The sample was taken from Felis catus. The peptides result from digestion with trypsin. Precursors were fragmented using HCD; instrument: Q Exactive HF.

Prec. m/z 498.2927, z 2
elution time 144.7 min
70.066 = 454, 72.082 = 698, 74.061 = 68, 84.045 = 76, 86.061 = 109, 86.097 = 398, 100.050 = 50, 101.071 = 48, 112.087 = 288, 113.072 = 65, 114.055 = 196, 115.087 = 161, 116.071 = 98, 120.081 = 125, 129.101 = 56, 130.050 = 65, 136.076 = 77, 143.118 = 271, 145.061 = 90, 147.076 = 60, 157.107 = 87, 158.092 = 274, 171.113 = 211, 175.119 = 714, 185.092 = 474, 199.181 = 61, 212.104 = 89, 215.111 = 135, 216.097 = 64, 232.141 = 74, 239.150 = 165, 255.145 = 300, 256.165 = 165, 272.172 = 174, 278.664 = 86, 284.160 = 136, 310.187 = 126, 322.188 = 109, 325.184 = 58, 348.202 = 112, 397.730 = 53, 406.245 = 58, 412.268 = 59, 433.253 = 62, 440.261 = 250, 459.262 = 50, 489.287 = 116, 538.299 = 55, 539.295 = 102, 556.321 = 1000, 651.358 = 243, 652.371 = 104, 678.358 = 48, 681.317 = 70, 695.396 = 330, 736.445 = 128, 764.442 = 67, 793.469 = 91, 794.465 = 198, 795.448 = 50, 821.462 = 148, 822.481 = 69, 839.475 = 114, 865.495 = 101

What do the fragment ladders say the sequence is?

Neutral mass 994.571 Da (precursor m/z 498.2927, 2+).

y ions in order from the C-terminus, measured from water plus a proton (19.018):
y1 175.119: +156.101 = R
y2 232.141: +57.022 = G
y? 556.321: +324.180 = a gap, not read here
What is left from the last y ion to MH+: 439.26 = a gap, not read here

b ions in order from the N-terminus, measured from a proton (1.007):
b1 114.055: +113.048 = A with the terminal +42.01
b2 185.092: +71.037 = A
b3 284.160: +99.068 = V
b4 440.261: +156.101 = R
b6 651.358: +211.097 = a gap, perhaps N + P
b7 764.442: +113.084 = L/I
b8 821.462: +57.020 = G
Remainder from the last b ion to MH+ minus water: 156.11 = R

What the steps support is [+42.0106]-AAVR<211.097>LGR; they leave the rest open. Each L may be isoleucine.

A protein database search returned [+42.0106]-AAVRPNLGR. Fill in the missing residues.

211.097: PN, 211.096 by calculation
Total: 994.567 Da calculated, 994.571 Da from the precursor.

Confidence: secure, 99%
Fragment matches:
imm(P) 70.066
imm(V) 72.082
a1 86.061
imm(L/I) 86.097
imm(R-NH3) 112.087
b1 114.055
AV-CO internal 143.118
y1-H2O 157.107
y1-NH3 158.092
AV internal 171.113
y1 175.119
b2 185.092
PN internal 212.104
y2-NH3 215.111
y2 232.141
a3 256.165
y5++ 278.664
b3 284.160
y6-NH3++ 348.202
y7++ 406.245
a4 412.268
y8-NH3++ 433.253
b4 440.261
prec-H2O++ 489.287
y5-NH3 539.295
y5 556.321
b6 651.358
y6-NH3 695.396
a7 736.445
b7 764.442
a8 793.469
y7-NH3 794.465
b8 821.462
y8-NH3 865.495